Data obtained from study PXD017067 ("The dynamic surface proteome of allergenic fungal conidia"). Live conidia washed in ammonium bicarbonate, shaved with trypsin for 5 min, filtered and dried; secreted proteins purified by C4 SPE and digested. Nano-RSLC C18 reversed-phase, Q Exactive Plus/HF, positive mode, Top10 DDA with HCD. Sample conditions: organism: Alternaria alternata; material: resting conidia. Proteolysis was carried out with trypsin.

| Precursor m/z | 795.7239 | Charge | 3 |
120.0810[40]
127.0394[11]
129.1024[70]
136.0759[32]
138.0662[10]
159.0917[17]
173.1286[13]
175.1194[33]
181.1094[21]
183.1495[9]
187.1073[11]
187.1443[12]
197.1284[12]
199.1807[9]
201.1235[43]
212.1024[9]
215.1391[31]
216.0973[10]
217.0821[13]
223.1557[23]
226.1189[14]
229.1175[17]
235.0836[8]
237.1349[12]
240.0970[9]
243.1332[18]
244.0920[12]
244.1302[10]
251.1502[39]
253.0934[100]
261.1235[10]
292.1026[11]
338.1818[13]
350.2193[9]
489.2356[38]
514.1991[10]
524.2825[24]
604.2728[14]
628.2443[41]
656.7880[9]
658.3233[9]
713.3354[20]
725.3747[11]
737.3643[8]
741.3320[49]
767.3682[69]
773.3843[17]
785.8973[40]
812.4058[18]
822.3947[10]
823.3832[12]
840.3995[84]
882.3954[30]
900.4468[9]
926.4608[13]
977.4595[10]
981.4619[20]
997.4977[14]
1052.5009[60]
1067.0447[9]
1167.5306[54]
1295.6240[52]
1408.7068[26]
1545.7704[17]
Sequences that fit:
- HDGGFNIVHLKDAVDNEFTTR, probability 99%
Chemical formula: C104H157N31O34 | Calculated mass: 2384.1509 Da | Matched intensity: 64% | Protein match: 40S ribosomal protein S4 (AA0117_g1946, A0A177E256) | Observed mass: 2384.150 Da | Residues the ladder does not order: H1-D2, G3-F5, N16-E17, F18-T20
Assignments:
Imm-F	120.0810
y1	175.1194
internal-NE-CO	216.0973
internal-HL-CO	223.1557
b2-H2O	235.0836
internal-VH	237.1349
internal-NE	244.0920
internal-KD	244.1302
internal-HL	251.1502
b2	253.0934
b3-H2O	292.1026
internal-IVH	350.2193
b9^2+	489.2356
b5	514.1991
y4	524.2825
b6	628.2443
a7	713.3354
b7	741.3320
y6	767.3682
y13^2+	773.3843
a8	812.4058
b8-H2O	822.3947
b8	840.3995
y7	882.3954
b9	977.4595
y8	981.4619
y9	1052.5009
y19^2+	1067.0447
y10	1167.5306
y11	1295.6240
y12	1408.7068
y13	1545.7704